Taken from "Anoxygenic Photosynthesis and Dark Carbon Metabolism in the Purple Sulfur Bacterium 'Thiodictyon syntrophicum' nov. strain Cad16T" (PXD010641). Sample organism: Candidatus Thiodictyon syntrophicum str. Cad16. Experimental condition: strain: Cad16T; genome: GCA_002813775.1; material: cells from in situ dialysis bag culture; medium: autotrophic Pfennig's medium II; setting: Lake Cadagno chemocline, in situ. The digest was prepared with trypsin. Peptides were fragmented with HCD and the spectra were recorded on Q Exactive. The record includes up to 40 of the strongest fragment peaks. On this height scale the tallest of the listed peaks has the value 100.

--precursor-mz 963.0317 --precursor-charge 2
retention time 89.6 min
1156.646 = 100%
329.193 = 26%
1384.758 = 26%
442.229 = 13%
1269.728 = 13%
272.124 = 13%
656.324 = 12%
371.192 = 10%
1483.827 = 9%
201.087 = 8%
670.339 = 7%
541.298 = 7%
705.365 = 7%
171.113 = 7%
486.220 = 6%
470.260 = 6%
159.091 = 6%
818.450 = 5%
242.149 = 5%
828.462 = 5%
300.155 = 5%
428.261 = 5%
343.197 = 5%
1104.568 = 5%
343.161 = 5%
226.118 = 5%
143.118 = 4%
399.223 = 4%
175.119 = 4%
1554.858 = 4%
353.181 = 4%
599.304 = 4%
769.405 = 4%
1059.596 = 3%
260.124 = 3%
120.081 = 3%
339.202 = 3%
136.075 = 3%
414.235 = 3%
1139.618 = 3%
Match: AVAEAVDIPQILYNVPGR
Est. probability: 0.99
Mods: none
Precursor mass error: +3.7 ppm
Cleavages seen: 13 of 17
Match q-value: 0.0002
Residues the ladder does not order: A1-V2, Q10-I11, Y13-N14, P16-G17
Peak labels: 1156.65 is y(10), 329.19 is y(3), 1384.76 is y(12), 442.23 is b(5), 1269.73 is y(11), 272.12 is internal-AEA, 656.32 is b(7), 371.19 is b(4), 1483.83 is y(13), 201.09 is internal-AE, 541.30 is b(6), 705.37 is y(6), 171.11 is b(2), 818.45 is y(7), 242.15 is b(3), 300.16 is internal-VAE, 428.26 is y(4), 343.20 is a(4), 226.12 is internal-PQ, 143.12 is a(2), 399.22 is internal-AVDI, 175.12 is y(1), 1554.86 is y(14), 353.18 is b(4)-H2O, 769.41 is b(8), 1059.60 is y(9), 339.20 is internal-IPQ, 136.08 is immonium Y, 414.24 is a(5), 1139.62 is y(10)-NH3